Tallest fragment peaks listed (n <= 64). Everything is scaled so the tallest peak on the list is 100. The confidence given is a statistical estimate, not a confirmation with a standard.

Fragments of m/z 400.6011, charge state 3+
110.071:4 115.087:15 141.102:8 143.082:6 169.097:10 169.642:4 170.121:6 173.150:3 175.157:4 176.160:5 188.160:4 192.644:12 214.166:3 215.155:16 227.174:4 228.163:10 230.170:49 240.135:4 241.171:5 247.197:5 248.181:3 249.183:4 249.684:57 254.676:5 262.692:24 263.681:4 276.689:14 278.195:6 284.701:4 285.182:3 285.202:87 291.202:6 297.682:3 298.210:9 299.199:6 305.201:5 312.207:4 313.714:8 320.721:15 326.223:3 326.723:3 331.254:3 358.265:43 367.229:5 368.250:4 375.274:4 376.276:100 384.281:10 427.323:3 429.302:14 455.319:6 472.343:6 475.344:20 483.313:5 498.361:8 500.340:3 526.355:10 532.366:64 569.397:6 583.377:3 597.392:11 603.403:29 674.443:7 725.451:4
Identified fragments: 115.087 int AA-CO, 141.102 int PA-CO, 143.082 int AA, 169.097 int PA, 228.163 b2++, 230.170 whole tag, 240.135 int PAA, 254.676 b3-H2O++, 263.681 b3++, 299.199 b4++, 358.265 b1, 376.276 y1, 427.323 a2, 455.319 b2, 475.344 y2, 498.361 a3, 526.355 b3, 532.366 y3, 569.397 a4, 597.392 b4, 603.403 y4, 674.443 y5, 725.451 b6
Proposed peptide: (+229.16)-KPAAAGVK(+229.16)
Match probability: 60%
Competing matches: K(+229.16)PAAAGVK(+229.16) (25%)
The fragments leave the site open.
Protein: Histone H1.5 (H1-5, P16401)
Organism: Homo sapiens

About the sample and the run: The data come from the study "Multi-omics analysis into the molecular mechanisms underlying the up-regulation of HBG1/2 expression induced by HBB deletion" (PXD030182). The specimen is from Homo sapiens. Recorded for this sample: strain: HUDEP2; material: cells; mixed conditions: wild type and HBB knockout. Protein cleavage by trypsin. Precursors were fragmented using HCD; instrument: LTQ Orbitrap.